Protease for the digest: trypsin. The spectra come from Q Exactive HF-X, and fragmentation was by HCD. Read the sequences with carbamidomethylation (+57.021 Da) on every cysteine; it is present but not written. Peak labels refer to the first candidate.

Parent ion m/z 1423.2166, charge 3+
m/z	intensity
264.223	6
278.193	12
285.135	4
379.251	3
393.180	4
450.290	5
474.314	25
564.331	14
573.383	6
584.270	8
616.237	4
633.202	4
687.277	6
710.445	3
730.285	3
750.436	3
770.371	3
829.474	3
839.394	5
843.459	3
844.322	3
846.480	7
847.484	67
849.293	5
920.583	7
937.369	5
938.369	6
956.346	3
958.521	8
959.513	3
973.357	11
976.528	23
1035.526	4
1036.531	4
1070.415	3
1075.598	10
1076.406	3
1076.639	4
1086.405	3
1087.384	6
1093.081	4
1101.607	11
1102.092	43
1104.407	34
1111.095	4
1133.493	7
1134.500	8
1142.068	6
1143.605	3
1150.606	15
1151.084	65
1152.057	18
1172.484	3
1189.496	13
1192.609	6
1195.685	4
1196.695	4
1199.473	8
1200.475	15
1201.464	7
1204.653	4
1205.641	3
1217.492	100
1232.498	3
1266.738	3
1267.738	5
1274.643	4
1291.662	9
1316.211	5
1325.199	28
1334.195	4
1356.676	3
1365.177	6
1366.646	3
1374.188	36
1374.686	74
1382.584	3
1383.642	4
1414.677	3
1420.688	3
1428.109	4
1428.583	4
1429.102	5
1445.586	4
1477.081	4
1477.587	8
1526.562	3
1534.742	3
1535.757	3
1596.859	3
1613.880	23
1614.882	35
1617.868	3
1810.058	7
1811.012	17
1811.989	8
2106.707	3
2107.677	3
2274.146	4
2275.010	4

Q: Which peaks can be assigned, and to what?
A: b10 1217.49, y8 847.48, b9 1104.41, y9 976.53, b10-NH3 1200.48, y5 564.33, a10 1189.50, b8 973.36, y10 1075.60, y12 1291.66, y9-H2O 958.52, b10-H2O 1199.47, int(PSVNAD) 584.27, y25-H3PO4^2+i 1477.59, y20-NH3^2 1201.46, y2 264.22, b9-NH3 1087.38, y4 450.29, y11 1204.65, int(PMECD) 633.20, b5 616.24, b2 285.14, y12-NH3 1274.64, b12 1445.59, y25-H3PO4^2 1477.08, y3 379.25, b6 730.29, b7 844.32, y9-NH3 959.51, b8-NH3 956.35, y8-H2O 829.47, y7 750.44, y14+i 1535.76, a9 1076.41, y14 1534.74, b9-H2O 1086.41

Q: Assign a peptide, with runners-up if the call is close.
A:
* HFSEDNNEMIPMECDS[Phospho]FCS[Phospho]DQNESEVEPSVNADLK[Label:2H(4)], probability 98%

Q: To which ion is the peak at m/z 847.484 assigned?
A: m/z 847.484 is labelled y8, which refers to the last 8 residues (PSVNADLK), charge 1+.

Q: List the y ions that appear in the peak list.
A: y2, y3, y4, y5, y7, y8, y9, y10, y11, y12 and y14.

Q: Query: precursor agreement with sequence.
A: We calculate m/z 1423.2082, so the error is +5.9 ppm.